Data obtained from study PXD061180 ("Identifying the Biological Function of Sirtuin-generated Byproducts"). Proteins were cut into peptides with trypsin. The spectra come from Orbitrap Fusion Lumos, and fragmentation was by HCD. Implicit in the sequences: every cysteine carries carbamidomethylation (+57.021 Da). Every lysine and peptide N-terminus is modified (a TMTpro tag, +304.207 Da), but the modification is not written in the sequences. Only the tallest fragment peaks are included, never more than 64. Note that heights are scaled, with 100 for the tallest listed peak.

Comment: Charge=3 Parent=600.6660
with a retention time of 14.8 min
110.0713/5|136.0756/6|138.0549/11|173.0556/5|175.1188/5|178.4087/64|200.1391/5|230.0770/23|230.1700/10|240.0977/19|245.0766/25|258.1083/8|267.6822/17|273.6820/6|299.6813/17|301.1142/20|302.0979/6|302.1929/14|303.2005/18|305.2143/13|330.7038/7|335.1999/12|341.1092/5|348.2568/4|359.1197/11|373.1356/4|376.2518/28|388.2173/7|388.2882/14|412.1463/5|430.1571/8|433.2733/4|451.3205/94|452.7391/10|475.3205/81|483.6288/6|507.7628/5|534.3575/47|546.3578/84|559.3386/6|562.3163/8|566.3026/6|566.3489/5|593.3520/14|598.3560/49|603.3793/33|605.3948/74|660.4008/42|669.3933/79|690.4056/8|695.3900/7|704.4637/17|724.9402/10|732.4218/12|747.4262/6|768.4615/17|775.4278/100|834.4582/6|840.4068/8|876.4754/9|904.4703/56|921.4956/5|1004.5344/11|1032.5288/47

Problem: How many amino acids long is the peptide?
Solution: A total of 12 residues.

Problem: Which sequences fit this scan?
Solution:
* AVAGGDEQVAM[+15.9949]K (very high, 99%)

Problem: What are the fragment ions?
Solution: 775.4278 (b6); 451.3205 (y1); 546.3578 (b3); 475.3205 (b2); 669.3933 (y3); 605.3948 (y3-CH4SO); 904.4703 (b7); 598.3560 (y2); 534.3575 (y2-CH4SO); 1032.5288 (b8); 660.4008 (b5); 603.3793 (b4); 376.2518 (b1); 245.0766 (internal DE); 230.0770 (internal GGD); 301.1142 (internal AGGD); 240.0977 (internal EQ-H2O); 303.2005 (y3-CH4SO^2); 768.4615 (y4); 299.6813 (y2^2); 704.4637 (y4-CH4SO); 267.6822 (y2-CH4SO^2); 305.2143 (tag ion); 335.1999 (y3^2); 1004.5344 (a8); 359.1197 (internal GGDE); 876.4754 (a7); 430.1571 (internal GDEQ); 258.1083 (internal EQ); 302.0979 (internal GDE); 173.0556 (internal GD); 373.1356 (internal DEQ); 348.2568 (a1)

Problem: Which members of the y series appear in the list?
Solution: y1, y2, y3 and y4.

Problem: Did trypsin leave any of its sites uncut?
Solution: None present.

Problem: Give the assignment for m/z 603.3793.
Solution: That's b4 at m/z 603.3793, in other words the first 4 residues (AVAG), charge 1+.